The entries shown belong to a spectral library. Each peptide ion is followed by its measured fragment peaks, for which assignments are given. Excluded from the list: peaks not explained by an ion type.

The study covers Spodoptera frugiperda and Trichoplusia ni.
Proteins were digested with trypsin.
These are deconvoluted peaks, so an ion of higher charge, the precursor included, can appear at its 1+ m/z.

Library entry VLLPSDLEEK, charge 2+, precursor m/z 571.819
{129.102, 11} y1-H2O
{130.086, 5} y1-NH3
{147.113, 11} y1
{185.092, 4} int. PS
{185.165, 94} a2
{213.160, 94} b2
{243.133, 3} int. LE
{258.145, 11} y2-H2O
{276.156, 13} y2
{282.109, 4} int. PSD-H2O
{300.119, 23} int. PSD
{387.188, 9} y3-H2O
{405.199, 7} y3
{413.203, 12} int. LPSD
{518.282, 12} y4
{542.246, 17} int. PSDLE
{633.309, 7} y5
{671.288, 10} int. PSDLEE
{720.341, 18} y6
{799.382, 6} y7-H2O
{817.394, 100} y7
{930.478, 18} y8
Match probability: 0.99

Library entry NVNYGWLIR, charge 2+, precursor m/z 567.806
{136.076, 44} immonium Y
{158.092, 5} y1-NH3
{159.091, 8} immonium W
{175.119, 37} y1
{186.124, 100} a2
{197.092, 5} b2-NH3
{199.180, 13} int. LI-CO
{214.118, 26} b2
{227.175, 5} int. LI
{250.119, 8} int. NY-CO
{271.176, 9} y2-NH3
{278.113, 8} int. NY
{288.203, 16} y2
{328.161, 7} b3
{335.134, 5} int. NYG
{401.287, 9} y3
{644.388, 28} y5
{807.451, 25} y6
{904.468, 11} y7-NH3
{921.493, 71} y7
Match probability: 0.99

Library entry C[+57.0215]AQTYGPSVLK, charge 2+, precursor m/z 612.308
{129.102, 69} y1-H2O
{130.086, 46} y1-NH3
{133.043, 36} a1
{136.076, 67} immonium Y
{147.113, 77} y1
{204.080, 100} a2
{232.075, 49} b2
{260.197, 25} y2
{360.134, 30} b3
{543.350, 22} y5
{600.372, 57} y6
{763.437, 42} y7
{864.483, 54} y8
{974.528, 15} y9-H2O
{992.541, 24} y9
Match probability: 0.99